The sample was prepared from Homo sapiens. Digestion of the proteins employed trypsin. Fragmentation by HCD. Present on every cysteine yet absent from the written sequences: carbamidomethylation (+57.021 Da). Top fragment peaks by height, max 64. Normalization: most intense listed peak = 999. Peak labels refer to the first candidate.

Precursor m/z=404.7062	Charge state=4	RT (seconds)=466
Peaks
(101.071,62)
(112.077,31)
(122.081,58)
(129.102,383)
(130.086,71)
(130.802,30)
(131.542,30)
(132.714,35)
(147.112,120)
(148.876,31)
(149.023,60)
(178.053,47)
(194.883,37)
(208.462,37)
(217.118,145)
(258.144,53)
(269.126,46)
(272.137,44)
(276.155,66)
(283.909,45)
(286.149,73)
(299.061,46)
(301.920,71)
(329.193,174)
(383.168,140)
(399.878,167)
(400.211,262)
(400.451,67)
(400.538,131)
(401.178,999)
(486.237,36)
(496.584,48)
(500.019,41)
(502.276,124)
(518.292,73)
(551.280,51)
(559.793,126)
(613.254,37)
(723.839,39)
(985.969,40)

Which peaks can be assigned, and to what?
y1 147.11 | y2 276.16 | y4 518.29 | y8(2+) 502.28 | y9(2+) 559.79 | b2 286.15 | b3 401.18 | b5 613.25 | y1-H2O 129.10 | y1-NH3 130.09 | y2-H2O 258.14 | y9-NH3(2+) 551.28 | b2-NH3 269.13 | b3-H2O 383.17 | prec-NH3(4+) 400.45 | int RD 272.14 | Imm-Q 101.07

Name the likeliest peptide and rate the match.
ERDPDKQTQNKEK (very strong)